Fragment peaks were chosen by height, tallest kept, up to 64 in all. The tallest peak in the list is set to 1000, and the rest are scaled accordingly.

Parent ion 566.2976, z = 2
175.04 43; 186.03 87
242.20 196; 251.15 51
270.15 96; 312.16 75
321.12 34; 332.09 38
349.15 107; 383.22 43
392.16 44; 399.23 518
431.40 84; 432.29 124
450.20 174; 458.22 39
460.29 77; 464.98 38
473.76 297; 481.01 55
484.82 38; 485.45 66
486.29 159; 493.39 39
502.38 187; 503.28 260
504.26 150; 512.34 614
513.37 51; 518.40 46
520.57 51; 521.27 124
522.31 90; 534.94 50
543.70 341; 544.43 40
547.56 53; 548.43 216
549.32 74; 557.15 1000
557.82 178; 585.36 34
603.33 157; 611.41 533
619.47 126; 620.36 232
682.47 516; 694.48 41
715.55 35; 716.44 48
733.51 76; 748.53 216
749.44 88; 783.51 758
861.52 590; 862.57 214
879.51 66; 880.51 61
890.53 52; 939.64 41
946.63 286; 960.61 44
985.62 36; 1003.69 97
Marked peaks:
175.04 y1
186.03 b2
312.16 y2
321.12 a3
349.15 b3
399.23 y3
432.29 b4-H2O
450.20 b4
473.76 y8^2
502.38 y9^2
503.28 b5-H2O
512.34 y4
513.37 y4 M+1
521.27 b5
557.15 precursor-H2O^2
611.41 y5
620.36 b6
682.47 y6
715.55 b7-H2O
733.51 b7
783.51 y7
939.64 b9-H2O
946.63 y8
985.62 y9-H2O
1003.69 y9
Candidates, best first: {"[Carbamidomethyl]-AGYTAVISHR": "85%"}
Modified residues: carbamidomethylation on the N-terminus
Share of listed intensity explained: 61%
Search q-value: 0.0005
Species: Bacillus subtilis
Measured neutral mass: 1130.581 Da
Order not shown by the fragments: none

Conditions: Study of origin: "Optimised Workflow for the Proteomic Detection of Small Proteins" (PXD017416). The sample analysed here came from Bacillus subtilis subsp. subtilis str. 168. Protein cleavage by trypsin. Fragmentation was carried out by CID. Fragment m/z values are accurate only to about 0.5.